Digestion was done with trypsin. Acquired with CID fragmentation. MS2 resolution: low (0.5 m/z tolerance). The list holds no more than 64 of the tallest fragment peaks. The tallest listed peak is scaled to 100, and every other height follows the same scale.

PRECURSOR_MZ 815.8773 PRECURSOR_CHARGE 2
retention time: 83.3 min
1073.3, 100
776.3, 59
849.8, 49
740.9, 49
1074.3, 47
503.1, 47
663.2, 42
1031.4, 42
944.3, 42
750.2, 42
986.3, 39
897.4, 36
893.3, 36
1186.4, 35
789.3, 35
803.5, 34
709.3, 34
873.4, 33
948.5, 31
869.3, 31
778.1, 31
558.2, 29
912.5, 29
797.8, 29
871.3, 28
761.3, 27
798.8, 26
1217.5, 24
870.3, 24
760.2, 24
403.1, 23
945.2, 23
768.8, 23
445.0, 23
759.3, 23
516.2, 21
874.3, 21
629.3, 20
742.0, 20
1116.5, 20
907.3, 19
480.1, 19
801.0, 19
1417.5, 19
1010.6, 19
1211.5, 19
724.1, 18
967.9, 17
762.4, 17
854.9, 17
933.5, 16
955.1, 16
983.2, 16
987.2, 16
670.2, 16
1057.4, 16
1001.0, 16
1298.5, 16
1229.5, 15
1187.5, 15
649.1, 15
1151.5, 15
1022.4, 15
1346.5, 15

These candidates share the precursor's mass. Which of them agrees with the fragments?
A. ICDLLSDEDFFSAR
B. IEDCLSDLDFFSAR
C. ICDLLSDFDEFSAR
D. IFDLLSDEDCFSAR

C = ICDLLSDFDEFSAR. Matched ions (b and y): 12 for A, 8 for B, 14 for C and 5 for D.

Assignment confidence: confident
Fragment annotation:
1073.3,y9
1074.3,y9 isotope
986.3,y8
1186.4,y10
558.2,b5
871.3,y7
760.2,b7
445.0,b4
759.3,y13²⁺
907.3,b8
480.1,y4
724.1,y6
987.2,y8 isotope
1298.5,b11
1187.5,y10 isotope
1151.5,b10
1022.4,b9